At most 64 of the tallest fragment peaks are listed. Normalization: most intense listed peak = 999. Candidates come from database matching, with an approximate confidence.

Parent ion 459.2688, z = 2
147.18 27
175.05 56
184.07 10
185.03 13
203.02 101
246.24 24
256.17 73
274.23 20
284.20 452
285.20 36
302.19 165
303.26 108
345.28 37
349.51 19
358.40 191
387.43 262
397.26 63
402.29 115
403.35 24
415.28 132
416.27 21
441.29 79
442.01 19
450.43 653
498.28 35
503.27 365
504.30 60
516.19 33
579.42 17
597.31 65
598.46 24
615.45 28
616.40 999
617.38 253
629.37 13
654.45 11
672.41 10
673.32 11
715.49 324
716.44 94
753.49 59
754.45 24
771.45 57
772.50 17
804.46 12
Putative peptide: DSVLTVGVK, probability 99%
Calculated monoisotopic mass: 916.5229 Da
Error: +0.1 ppm
Explained intensity: 87%
Backbone bonds with an ion: 7 of 8
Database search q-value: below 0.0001
Measured neutral mass: 916.523 Da
Residues the ladder does not order: D1-S2
Peak labels:
y1	147.18
a2	175.05
b2-H2O	185.03
b2	203.02
y2	246.24
b3-H2O	284.20
b3	302.19
y3	303.26
y7++	358.40
b4-H2O	397.26
y4	402.29
y4 isotope	403.35
b4	415.28
b4 isotope	416.27
parent-H2O++	450.43
b5-H2O	498.28
y5	503.27
y5 isotope	504.30
b5	516.19
b6-H2O	597.31
b6	615.45
y6	616.40
y6 isotope	617.38
b7	672.41
y7	715.49
y7 isotope	716.44
b8-H2O	753.49
b8	771.45
b8 isotope	772.50

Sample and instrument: Species listed for the study: Bathymodiolus thermophilus and Bathymodiolus azoricus. The sample: material: gill tissue. Protease: trypsin. Fragments were measured at unit resolution, so match them within 0.5 m/z.